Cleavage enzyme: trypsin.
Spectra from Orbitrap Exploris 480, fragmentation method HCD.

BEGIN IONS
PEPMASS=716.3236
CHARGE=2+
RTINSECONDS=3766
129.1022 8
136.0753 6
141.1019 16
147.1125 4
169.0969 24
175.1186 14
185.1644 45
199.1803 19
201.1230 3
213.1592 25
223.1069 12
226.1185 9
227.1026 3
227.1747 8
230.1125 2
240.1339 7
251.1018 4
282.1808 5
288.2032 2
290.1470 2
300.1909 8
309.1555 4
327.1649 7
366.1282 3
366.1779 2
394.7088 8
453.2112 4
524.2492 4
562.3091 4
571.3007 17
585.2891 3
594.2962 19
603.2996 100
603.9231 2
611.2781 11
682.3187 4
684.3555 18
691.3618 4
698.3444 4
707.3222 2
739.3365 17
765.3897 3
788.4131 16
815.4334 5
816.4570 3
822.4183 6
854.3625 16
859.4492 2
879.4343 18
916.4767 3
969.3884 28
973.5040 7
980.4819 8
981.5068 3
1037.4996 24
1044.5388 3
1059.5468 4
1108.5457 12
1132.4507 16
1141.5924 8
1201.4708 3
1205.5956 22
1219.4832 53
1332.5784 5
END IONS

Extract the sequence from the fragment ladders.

Converting the precursor at m/z 716.3236 (2+) to neutral mass gives 1430.633 Da.

y series, reading in from the C-terminus, initial value water plus a proton (19.018):
y1 175.1186: +156.1008 = R
y2 290.1470: +115.0284 = D
y3 453.2112: +163.0642 = Y
y4 524.2492: +71.0380 = A
y5 611.2781: +87.0289 = S
y6 682.3187: +71.0406 = A
y7 739.3365: +57.0178 = G
y8 854.3625: +115.0260 = possibly D
y9 969.3884: +115.0259 = D
y10 1132.4507: +163.0623 = Y
y11 1219.4832: +87.0325 = S
y12 1332.5784: +113.0952 = L/I
From the last y ion to the intact peptide (MH+): 99.06 = V

Reading from the N-terminal end, the b series starts at a proton (1.007):
b2 213.1592: +212.1519 = a gap consistent with L/I + V
b3 300.1909: +87.0317 = S

What the steps support is VLSYD[115.0260 Da]GASAYDR; they leave the rest open. Read L as L or I.

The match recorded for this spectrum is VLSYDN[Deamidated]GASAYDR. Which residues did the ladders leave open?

Gap 115.0260 -> N[Deamidated] (115.027)
Its calculated mass is 1430.631 Da, and the precursor gives 1430.633.

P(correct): 0.99
Peak identities: y(11) 1219.4832; a(2) 185.1644; y(9) 969.3884; b(2) 213.1592; y(7) 739.3365; y(10) 1132.4507; y(8) 854.3625; y(1) 175.1186; y(5) 611.2781; b(3) 300.1909; immonium Y 136.0753; b(3)-H2O 282.1808; y(12) 1332.5784; y(6) 682.3187; y(4) 524.2492; y(3) 453.2112; SYD internal 366.1282; y(11)-H2O 1201.4708; ASA internal 230.1125; p-H2O²⁺ 707.3222; y(2) 290.1470